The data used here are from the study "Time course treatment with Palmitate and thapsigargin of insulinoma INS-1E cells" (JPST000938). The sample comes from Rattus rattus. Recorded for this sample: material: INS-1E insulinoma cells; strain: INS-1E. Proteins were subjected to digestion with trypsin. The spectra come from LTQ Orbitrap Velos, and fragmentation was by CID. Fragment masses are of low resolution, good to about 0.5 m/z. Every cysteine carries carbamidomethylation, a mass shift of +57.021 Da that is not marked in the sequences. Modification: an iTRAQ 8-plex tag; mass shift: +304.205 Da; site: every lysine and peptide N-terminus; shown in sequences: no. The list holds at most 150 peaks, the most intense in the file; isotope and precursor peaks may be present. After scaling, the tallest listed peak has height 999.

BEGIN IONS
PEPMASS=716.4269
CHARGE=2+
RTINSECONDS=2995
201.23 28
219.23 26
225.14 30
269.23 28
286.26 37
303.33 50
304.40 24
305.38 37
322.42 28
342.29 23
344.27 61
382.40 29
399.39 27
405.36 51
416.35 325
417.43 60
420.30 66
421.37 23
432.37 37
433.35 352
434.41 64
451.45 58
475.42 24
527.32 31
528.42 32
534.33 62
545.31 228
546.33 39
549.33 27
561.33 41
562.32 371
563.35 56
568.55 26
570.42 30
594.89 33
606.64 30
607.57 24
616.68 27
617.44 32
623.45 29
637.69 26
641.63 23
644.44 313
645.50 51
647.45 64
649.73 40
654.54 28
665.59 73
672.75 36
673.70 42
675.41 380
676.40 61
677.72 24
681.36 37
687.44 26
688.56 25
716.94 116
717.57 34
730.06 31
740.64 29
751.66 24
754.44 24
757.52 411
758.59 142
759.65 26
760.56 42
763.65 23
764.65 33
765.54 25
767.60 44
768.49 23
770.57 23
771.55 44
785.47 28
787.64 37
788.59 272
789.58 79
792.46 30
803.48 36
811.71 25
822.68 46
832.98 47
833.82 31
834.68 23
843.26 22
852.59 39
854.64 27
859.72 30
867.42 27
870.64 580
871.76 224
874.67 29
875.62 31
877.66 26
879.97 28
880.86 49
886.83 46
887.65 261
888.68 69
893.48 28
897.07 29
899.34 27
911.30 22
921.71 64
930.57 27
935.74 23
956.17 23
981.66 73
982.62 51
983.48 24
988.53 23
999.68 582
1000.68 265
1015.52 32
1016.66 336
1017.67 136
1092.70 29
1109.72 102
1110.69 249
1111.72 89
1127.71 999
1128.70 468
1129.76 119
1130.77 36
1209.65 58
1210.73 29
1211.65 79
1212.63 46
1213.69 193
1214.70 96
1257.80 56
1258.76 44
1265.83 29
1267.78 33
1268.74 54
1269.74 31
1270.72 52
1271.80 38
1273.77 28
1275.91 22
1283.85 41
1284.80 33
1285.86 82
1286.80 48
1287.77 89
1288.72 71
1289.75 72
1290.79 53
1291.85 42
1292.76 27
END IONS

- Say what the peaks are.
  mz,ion
286.26,y2-NH3+
303.33,y2+
405.36,a1+
416.35,y3+
417.43,y3+ M+1
433.35,b1+
434.41,b1+ M+1
545.31,y4+ or b2-NH3+
562.32,b2+
563.35,b2+ M+1
644.44,y5+
645.50,y5+ M+1
647.45,a3+
675.41,b3+
676.40,b3+ M+1
757.52,y6+
758.59,y6+ M+1
770.57,b4-H2O+
771.55,b4-NH3+
788.59,b4+
789.58,b4+ M+1
852.59,y7-H2O+
870.64,y7+
871.76,y7+ M+1
887.65,b5+
888.68,b5+ M+1
981.66,y8-H2O+
999.68,y8+
1000.68,y8+ M+1
1016.66,b6+
1017.67,b6+ M+1
1129.76,b7+
1130.77,b7+ M+1
1257.80,b8+
1258.76,b8+ M+1

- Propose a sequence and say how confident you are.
  1) QELLVEIQR - 0.99